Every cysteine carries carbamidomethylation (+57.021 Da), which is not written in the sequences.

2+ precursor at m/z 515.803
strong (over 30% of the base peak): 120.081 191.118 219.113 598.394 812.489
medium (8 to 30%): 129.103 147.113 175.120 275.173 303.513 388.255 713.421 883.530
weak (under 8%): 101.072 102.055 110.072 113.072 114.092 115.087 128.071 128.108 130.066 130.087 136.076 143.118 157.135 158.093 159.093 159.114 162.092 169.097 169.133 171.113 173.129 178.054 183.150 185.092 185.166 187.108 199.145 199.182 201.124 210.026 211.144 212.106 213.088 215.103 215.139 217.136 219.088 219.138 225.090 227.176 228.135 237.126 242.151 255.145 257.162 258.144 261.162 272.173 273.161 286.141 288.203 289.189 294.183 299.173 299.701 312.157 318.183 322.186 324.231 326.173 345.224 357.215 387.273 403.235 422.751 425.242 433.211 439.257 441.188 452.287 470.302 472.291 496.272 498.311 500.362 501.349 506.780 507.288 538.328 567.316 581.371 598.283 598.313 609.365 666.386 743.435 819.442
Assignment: FAVDPLLQK (fairly high); or FAVDPILQK (very low)
Calculated monoisotopic mass: 1029.5859 Da; Bond coverage: 7 of 8; Order taken from the database: P5-L6
Ions assigned under the best match: 147.113 is y1 +K, 275.173 is y2 +Q, 388.255 is y3 +L, 598.394 is y5 +PL, 299.701 is y5^2, 713.421 is y6 +D, 357.215 is y6^2, 812.489 is y7 +V, 883.530 is y8 +A, 219.113 is b2 +FA, 318.183 is b3 +V, 433.211 is b4 +D, 129.103 is y1-18, 130.087 is y1-17, 257.162 is y2-18, 258.144 is y2-17, 581.371 is y5-17, 191.118 is a2, 507.288 is precursor-17^2, 143.118 is int. AV-28, 171.113 is int. AV, 183.150 is int. PL-28, 185.092 is int. DP-28, 187.108 is int. VD-28, 199.182 is int. LL-28, 211.144 is int. PL, 213.088 is int. DP, 215.103 is int. VD, 227.176 is int. LL, 242.151 is int. LQ, 286.141 is int. AVD, 312.157 is int. VDP, 324.231 is int. PLL, 326.173 is int. DPL, 425.242 is int. VDPL, 439.257 is int. DPLL, 452.287 is int. PLLQ, 101.072 is Imm-Q, 120.081 is Imm-F

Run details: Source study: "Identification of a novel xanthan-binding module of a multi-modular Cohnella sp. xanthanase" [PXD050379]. This one is from Cohnella sp. Conditions of this sample: strain: 56 VKM B-36720; genome: JAZDQE000000000; material: culture supernatant (secretome); extract: in-gel tryptic digest. The digesting enzyme was trypsin. Fragmentation was carried out by HCD, with Q Exactive HF as the instrument.